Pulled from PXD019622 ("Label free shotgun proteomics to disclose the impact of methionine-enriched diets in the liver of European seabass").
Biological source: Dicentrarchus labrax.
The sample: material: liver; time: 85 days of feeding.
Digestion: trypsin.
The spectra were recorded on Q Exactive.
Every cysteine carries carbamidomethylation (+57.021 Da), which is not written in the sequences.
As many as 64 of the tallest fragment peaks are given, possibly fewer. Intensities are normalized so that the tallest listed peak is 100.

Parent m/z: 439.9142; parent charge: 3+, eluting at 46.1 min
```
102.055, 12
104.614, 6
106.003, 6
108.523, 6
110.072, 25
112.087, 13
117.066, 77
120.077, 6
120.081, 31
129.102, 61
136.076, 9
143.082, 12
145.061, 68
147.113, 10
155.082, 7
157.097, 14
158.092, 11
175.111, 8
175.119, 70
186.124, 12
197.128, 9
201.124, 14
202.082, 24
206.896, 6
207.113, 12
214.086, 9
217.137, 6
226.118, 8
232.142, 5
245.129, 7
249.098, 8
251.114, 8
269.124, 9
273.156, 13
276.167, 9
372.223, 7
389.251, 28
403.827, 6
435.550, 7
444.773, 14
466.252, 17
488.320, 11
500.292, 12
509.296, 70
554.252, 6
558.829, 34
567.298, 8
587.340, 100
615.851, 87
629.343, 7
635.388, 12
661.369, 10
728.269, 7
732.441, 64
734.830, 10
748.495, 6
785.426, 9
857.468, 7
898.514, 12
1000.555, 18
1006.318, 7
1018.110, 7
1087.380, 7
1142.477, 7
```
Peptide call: SGGVERPFVLTR
ID confidence: 99%
Mods: none
Calculated mass: 1316.7201 Da
Mass error: +0.5 ppm
Explained intensity: 72%
Cleavages seen: 11 of 11
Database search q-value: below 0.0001
Protein's organism: Dicentrarchus labrax
Observed mass: 1316.721 Da
Order not fixed by the main ion series: none
Explained peaks:
mz,ion
102.06,Imm-E
112.09,Imm-R-NH3
117.07,a(2)
120.08,Imm-F
129.10,GV-CO internal
145.06,b(2)
157.10,GV internal
158.09,y(1)-NH3
175.12,y(1)
186.12,y(3)-H2O++
202.08,b(3)
245.13,PF internal
276.17,y(2)
372.22,y(3)-NH3
389.25,y(3)
444.77,y(7)++
488.32,y(4)
500.29,y(8)-H2O++
509.30,y(8)++
558.83,y(9)++
587.34,y(10)++
615.85,y(11)++
635.39,y(5)
732.44,y(6)
1000.56,y(8)-NH3